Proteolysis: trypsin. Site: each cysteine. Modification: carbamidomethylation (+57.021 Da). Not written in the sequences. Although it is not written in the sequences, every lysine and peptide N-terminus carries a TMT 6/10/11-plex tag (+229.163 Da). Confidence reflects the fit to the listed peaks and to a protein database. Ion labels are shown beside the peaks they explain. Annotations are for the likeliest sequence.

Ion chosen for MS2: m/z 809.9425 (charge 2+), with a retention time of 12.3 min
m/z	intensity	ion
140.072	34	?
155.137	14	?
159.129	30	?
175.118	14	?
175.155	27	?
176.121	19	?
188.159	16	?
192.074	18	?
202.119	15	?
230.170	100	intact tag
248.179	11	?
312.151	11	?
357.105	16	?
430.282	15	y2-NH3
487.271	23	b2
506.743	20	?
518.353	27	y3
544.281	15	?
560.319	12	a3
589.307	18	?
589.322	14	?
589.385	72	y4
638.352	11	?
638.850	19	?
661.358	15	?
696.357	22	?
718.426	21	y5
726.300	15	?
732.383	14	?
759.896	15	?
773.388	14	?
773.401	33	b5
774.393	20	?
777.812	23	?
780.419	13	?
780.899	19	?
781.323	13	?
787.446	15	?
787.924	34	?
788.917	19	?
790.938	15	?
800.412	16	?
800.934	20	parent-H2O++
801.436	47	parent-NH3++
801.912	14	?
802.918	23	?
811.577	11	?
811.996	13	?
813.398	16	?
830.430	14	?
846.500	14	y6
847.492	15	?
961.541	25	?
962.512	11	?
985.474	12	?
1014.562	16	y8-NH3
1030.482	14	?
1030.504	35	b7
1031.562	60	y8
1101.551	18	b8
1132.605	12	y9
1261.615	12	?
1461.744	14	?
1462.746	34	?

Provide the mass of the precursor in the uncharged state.
1617.870 Da, which is the difference m/z − 1.00728 multiplied by 2.

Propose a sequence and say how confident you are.
EQTANQEAAAK (99%)

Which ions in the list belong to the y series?
y3, y4, y5, y6, y8 and y9.